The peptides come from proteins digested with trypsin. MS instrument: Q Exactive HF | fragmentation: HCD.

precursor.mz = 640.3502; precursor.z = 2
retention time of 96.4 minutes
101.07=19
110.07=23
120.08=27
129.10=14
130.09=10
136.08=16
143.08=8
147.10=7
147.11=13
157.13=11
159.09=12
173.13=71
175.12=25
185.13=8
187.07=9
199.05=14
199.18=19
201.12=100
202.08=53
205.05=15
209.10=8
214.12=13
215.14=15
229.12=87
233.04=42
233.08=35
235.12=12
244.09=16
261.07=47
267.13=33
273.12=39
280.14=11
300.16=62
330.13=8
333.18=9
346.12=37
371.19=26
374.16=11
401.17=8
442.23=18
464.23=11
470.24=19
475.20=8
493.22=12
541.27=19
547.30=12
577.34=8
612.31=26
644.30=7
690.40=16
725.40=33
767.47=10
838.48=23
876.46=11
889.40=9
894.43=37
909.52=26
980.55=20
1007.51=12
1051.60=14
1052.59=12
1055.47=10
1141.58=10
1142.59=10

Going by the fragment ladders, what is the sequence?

For the precursor at m/z 640.3502 in charge state 2+, the neutral mass is 1278.686 Da.

From the C-terminus, the y series, with water plus one proton (19.018) as its origin:
y1 147.11: +128.09 = K
y 333.18: +186.07 = perhaps W, or A + D, or E + G (order unknown)
y 470.24: +137.06 = H
y 541.27: +71.03 = A
y 612.31: +71.04 = A
y 725.40: +113.09 = L/I
y 838.48: +113.08 = L/I
y 909.52: +71.04 = A
y 980.55: +71.03 = A
From the last y ion to the intact peptide (MH+): 299.14 = a stretch that the mass alone does not identify

The b series goes from the N-terminus, and its starting value is a proton (1.007):
b2 229.12: +228.11 = perhaps D + L/I, or E + V, or M + P (order unknown)
b3 300.16: +71.04 = A
b4 371.19: +71.03 = A
b5 442.23: +71.04 = A

Sequence with mass gaps: [gap 228.11]AAALLAAH[gap 186.07]K. Any L could be I.

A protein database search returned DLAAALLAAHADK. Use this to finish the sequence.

DL accounts for the 228.11 gap (calc. 228.111).
AD accounts for the 186.07 gap (calc. 186.064).
The whole peptide comes to 1278.693 Da, against 1278.686 measured.

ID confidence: 0.90
Peaks accounted for: immonium H = 110.07, y1-H2O = 129.10, y1-NH3 = 130.09, y1 = 147.11, a2 = 201.12, int. AAA = 214.12, b2 = 229.12, int. AAH = 280.14, b3 = 300.16, y3 = 333.18, b4 = 371.19, b5 = 442.23, y4 = 470.24, y5 = 541.27, y6 = 612.31, y7 = 725.40, y8 = 838.48, y9 = 909.52, y10 = 980.55